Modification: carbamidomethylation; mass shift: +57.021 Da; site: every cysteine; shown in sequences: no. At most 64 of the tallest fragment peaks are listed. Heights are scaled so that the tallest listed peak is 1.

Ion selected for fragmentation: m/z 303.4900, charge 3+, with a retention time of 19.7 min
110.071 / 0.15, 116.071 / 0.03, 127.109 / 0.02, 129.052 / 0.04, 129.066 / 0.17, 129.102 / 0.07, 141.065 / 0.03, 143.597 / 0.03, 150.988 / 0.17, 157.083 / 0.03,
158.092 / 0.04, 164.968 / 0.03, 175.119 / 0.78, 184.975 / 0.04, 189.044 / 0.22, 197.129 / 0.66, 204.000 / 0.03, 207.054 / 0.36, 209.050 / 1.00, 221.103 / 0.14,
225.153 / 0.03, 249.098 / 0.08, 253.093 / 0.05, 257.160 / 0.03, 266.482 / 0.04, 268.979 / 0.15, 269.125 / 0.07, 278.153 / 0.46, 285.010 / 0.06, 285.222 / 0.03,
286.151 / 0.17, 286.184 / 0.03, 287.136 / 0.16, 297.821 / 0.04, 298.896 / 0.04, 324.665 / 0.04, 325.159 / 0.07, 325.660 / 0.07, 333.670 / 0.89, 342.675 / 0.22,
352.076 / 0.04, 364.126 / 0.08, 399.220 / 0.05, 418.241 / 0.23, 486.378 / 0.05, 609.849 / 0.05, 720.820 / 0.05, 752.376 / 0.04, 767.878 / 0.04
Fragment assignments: 175.119 (y1 +R), 418.241 (y3 +DK), 278.153 (y4^2 +H), 342.675 (y5^2 +E), 399.220 (y6^2 +I), 266.482 (y6^3), 158.092 (y1-NH3), 143.597 (y2-NH3^2), 333.670 (y5-H2O^2), 197.129 (a2), 253.093 (internal-HD), 110.071 (H immonium)
Possible identities:
  (pyro)-QIEHDKR | 0.98
Mods: cyclisation to pyroglutamate on the N-terminus
Chemical formula: C38H61N13O13
Calculated monoisotopic mass: 907.4512 Da
Precursor mass error: -3.3 ppm
Bond coverage: 5 of 6
Precursor neutral mass: 907.448 Da

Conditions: The sample material stems from Homo sapiens. Enzyme: trypsin. MS2 fragmentation method: HCD.